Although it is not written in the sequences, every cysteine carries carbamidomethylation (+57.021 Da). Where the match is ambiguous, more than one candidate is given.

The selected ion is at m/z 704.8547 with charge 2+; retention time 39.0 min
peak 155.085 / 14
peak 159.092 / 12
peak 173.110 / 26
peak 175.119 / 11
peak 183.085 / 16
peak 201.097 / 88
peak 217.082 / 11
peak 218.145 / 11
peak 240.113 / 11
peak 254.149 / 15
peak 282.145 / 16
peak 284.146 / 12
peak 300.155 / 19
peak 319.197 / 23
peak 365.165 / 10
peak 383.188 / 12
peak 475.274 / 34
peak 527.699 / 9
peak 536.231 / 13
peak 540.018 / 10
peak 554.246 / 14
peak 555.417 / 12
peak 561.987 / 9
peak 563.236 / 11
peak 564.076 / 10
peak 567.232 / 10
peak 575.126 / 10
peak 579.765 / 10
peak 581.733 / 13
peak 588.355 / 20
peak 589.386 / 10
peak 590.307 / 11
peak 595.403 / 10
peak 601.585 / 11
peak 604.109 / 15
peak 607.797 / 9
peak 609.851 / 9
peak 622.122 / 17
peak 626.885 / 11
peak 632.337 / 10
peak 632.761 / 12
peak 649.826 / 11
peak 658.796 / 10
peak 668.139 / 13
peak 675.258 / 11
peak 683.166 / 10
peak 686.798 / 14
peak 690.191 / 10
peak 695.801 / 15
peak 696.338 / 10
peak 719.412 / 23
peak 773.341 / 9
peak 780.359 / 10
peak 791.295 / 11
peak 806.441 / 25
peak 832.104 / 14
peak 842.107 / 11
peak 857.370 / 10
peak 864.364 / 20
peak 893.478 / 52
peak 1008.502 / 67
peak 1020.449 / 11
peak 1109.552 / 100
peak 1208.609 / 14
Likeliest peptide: EAVTDSSMLGVTAK
Certainty: confident
Could also be: none close
Molecular formula: C58H101N15O23S | Theoretical neutral mass: 1407.6915 Da | Matched intensity: 33% | Backbone bonds with an ion: 7 of 13 | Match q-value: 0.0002 | Protein: proline--tRNA ligase (TGME49_219850, S8G8I1) | Protein positions: 324-337 | Organism: Toxoplasma gondii | Stretches of unproven order: E1-A2, M8-V11, T12-K14
What each peak is:
319.197 → y3
719.412 → y7
806.441 → y8
893.478 → y9
1008.502 → y10
1109.552 → y11
1208.609 → y12
300.155 → b3
282.145 → b3-H2O
383.188 → b4-H2O
696.338 → precursor-NH3++

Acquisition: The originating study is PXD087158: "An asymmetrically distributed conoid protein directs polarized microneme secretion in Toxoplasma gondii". Origin (species): Toxoplasma gondii ME49. Proximity-labelling proteomics in Toxoplasma gondii to map protein neighbourhoods of the inner conoid. CF5-TurboID samples were compared with cytosolic TurboID controls, and N- and C-terminal ICAT TurboID fusions were compared with matching controls, with two to three biological replicates each. Sample details: extract: streptavidin enrichment of biotinylated proteins, in-gel tryptic digest. Proteolytic enzyme: trypsin.